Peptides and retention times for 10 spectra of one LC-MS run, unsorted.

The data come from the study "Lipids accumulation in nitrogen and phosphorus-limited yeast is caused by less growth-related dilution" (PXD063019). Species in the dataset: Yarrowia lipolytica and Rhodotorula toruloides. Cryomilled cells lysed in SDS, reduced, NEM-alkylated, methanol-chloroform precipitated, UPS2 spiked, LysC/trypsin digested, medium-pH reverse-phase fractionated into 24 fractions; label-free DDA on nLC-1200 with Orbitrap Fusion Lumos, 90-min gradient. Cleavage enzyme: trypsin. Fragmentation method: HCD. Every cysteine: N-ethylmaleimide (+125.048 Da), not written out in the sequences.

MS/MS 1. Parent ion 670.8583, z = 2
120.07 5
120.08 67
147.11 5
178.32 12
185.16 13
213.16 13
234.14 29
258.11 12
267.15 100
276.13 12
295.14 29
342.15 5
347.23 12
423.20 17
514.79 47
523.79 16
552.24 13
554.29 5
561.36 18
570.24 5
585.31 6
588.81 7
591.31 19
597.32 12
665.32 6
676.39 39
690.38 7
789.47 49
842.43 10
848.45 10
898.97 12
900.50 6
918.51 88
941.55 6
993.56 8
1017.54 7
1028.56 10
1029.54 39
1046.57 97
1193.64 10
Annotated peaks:
267.15 a2+
1046.57 y9+
918.51 y8+
120.08 imm. F
789.47 y7+
514.79 y9-H2O++
1029.54 y9-NH3+
676.39 y6+
295.14 b2+
234.14 y2+
561.36 y5+
423.20 b3+
523.79 y9++
552.24 b4+
276.13 internal FQ
597.32 y10++
258.11 internal QE
347.23 y3+
1193.64 y10+
1028.56 y9-H2O+
588.81 y10-NH3++
900.50 y8-H2O+
147.11 y1+
Match: FFQELDTLISK
Confidence: secure
Other contenders: nothing close
Retention time: 80.2 min

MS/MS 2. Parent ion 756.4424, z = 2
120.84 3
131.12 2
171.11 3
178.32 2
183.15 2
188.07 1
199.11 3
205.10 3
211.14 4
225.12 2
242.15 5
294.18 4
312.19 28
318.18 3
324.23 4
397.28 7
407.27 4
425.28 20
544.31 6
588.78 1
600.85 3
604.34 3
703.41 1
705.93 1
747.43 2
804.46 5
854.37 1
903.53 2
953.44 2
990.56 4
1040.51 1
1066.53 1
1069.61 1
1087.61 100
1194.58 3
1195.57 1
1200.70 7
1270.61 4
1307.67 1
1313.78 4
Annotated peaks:
1087.61 y11+
312.19 b3+
425.28 b4+
397.28 a4+
1200.70 y12+
544.31 y11++
804.46 y8+
324.23 internal PLL
294.18 b3-H2O+
407.27 b4-H2O+
990.56 y10+
1313.78 y13+
211.14 internal PL
199.11 b2+
604.34 y6+
600.85 y12++
171.11 a2+
183.15 internal PL-CO
903.53 y9+
1069.61 y11-H2O+
705.93 y14++
703.41 y7+
Match: TPLLPSVTVGTLSAR
Confidence: secure
Other contenders: nothing close
Retention time: 74.7 min

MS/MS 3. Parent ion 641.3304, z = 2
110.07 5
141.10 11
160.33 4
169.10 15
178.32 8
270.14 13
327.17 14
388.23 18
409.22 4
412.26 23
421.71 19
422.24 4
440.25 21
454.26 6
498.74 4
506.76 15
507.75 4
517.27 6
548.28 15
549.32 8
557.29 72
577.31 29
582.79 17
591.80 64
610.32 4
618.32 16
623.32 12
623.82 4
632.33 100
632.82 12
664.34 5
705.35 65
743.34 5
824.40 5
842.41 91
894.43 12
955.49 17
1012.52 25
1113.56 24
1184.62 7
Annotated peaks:
632.33 parent-H2O++
842.41 y7+
557.29 y10++
705.35 y6+
577.31 b6+
1012.52 y9+
1113.56 y10+
412.26 a5+
440.25 b5+
421.71 y7++
388.23 y3+
582.79 b11++
955.49 y8+
618.32 y5+
548.28 y10-H2O++
169.10 b2+
506.76 y9++
327.17 b4+
270.14 b3+
632.82 parent-NH3++
894.43 b9+
141.10 a2+
549.32 a6+
517.27 y4+
664.34 b7+
824.40 y7-H2O+
110.07 imm. H
422.24 b5-H2O+
409.22 internal TGLH
Match: PATGLHSTENRV
Confidence: secure
Other contenders: nothing close
Retention time: 19.7 min

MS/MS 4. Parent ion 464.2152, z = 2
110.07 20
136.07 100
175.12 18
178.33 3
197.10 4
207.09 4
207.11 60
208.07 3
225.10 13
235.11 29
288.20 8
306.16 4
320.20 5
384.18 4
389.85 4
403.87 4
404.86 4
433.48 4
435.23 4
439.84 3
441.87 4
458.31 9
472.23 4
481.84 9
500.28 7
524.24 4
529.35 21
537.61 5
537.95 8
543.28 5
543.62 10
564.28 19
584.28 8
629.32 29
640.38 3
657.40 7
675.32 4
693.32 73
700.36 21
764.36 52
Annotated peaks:
136.07 imm. Y
693.32 y5+
207.11 a2+
764.36 y6+
235.11 b2+
629.32 y5-CH4SO+
700.36 y6-CH4SO+
564.28 y4+
175.12 y1+
288.20 y2+
500.28 y4-CH4SO+
435.23 y3+
Match: YAEEM(+15.99)IR
Confidence: secure
Other contenders: nothing close
Retention time: 21.8 min

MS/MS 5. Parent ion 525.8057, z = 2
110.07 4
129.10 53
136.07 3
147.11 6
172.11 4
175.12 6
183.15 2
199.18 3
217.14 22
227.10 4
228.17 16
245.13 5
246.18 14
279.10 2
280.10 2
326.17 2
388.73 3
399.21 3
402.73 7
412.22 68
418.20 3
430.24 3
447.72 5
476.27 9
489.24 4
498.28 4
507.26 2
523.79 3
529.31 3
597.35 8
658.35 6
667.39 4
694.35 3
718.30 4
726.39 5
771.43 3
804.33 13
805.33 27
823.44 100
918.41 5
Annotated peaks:
823.44 y7+
412.22 y7++
228.17 b2+
476.27 y8++
597.35 y5+
175.12 y1+
726.39 y6+
498.28 y4+
110.07 imm. H
227.10 internal PE
430.24 b8-NH3++
399.21 y3+
326.17 internal PEV
Match: VKPEVVHSR
Confidence: secure
Other contenders: nothing close
Retention time: 39.8 min

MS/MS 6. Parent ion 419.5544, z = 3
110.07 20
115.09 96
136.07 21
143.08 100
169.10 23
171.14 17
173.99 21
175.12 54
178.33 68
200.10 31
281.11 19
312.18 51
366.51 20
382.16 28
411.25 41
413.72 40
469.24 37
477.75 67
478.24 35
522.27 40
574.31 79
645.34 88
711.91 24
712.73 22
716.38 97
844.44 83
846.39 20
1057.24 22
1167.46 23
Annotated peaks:
143.08 b2+
716.38 y6+
115.09 a2+
645.34 y5+
844.44 y7+
574.31 y4+
175.12 y1+
312.18 y2+
411.25 y3+
522.27 y9++
478.24 y8-NH3++
200.10 internal AQ
136.07 imm. Y
110.07 imm. H
Match: AAAAQQAAYVHR
Confidence: secure
Other contenders: nothing close
Retention time: 18.5 min

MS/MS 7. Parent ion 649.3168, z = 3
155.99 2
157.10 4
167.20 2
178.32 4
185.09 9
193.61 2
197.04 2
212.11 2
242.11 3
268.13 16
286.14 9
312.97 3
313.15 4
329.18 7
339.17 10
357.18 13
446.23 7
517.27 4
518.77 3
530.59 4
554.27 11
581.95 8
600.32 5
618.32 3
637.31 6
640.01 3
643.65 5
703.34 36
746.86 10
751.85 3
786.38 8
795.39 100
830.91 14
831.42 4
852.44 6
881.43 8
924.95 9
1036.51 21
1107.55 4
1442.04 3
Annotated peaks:
795.39 y16++
703.34 y14++
1036.51 y10+
268.13 b3-H2O+
830.91 y17++
357.18 b4+
554.27 y11++
746.86 y15++
339.17 b4-H2O+
286.14 b3+
185.09 b2+
924.95 y19++
786.38 y16-H2O++
881.43 y18++
446.23 y4+
329.18 a4+
852.44 y8+
643.65 parent-NH3+++
600.32 y6-H2O+
1107.55 y11+
157.10 a2+
517.27 y5+
618.32 y6+
518.77 y10++
Match: PSTAPSPSNAPSPHTAPSSR
Confidence: secure
Other contenders: nothing close
Retention time: 23.1 min

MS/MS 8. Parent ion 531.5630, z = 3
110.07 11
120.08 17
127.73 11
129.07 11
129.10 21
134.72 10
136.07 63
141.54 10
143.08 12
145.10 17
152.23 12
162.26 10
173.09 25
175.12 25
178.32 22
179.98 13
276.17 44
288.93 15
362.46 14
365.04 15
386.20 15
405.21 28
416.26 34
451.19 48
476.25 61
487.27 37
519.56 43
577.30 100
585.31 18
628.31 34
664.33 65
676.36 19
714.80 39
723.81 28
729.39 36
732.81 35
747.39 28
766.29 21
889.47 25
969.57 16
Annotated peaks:
577.30 y5+
664.33 y6+
136.07 imm. Y
476.25 y4+
276.17 y2+
732.81 y12++
405.21 y3+
723.81 y12-H2O++
175.12 y1+
173.09 internal TA
766.29 b7+
145.10 internal TA-CO
129.07 b2+
110.07 imm. H
Match: GAGCHTNYSTAETR
Confidence: secure
Other contenders: nothing close
Retention time: 22.2 min

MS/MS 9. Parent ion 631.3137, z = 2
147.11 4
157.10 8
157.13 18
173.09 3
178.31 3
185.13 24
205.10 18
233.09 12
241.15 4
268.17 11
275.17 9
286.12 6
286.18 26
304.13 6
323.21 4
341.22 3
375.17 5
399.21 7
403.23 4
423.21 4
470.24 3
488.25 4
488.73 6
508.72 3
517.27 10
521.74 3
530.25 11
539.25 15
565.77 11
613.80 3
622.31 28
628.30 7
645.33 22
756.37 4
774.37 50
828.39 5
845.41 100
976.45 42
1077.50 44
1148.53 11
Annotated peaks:
845.41 y8+
774.37 y7+
1077.50 y10+
976.45 y9+
622.31 parent-H2O++
286.18 b3+
185.13 b2+
645.33 y6+
157.13 a2+
205.10 internal TM-CO
539.25 y10++
233.09 internal TM
530.25 y10-H2O++
1148.53 y11+
268.17 b3-H2O+
565.77 y11-H2O++
517.27 y5+
275.17 y3+
399.21 b4-H2O+
628.30 y6-NH3+
286.12 internal ATM-H2O
304.13 internal ATM
488.73 y9++
375.17 internal ATMA
828.39 y8-NH3+
147.11 y1+
403.23 y4+
488.25 b5+
423.21 y8++
756.37 y7-H2O+
470.24 b5-H2O+
173.09 internal AT
Match: LATMAEQNQGAK
Confidence: secure
Other contenders: nothing close
Retention time: 21.1 min

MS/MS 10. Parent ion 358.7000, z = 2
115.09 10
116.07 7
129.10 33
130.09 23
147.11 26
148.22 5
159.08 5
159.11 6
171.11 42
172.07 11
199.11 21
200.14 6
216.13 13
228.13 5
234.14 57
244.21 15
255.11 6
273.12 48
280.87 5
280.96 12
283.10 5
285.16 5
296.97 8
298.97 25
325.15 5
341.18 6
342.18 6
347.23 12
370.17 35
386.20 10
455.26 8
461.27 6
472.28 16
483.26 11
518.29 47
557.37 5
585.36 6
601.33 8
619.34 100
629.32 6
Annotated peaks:
619.34 y6+
234.14 y2+
273.12 internal TGN
518.29 y5+
171.11 a2+
370.17 b4+
129.10 y1-H2O+
147.11 y1+
130.09 y1-NH3+
199.11 b2+
216.13 y2-H2O+
347.23 y3+
172.07 internal GN
483.26 b5+
386.20 internal TGNI
601.33 y6-H2O+
455.26 a5+
461.27 y4+
342.18 a4+
255.11 internal TGN-H2O
285.16 internal GNI
159.08 internal TG
228.13 a3+
Match: PTGNISK
Confidence: secure
Other contenders: nothing close
Retention time: 23.9 min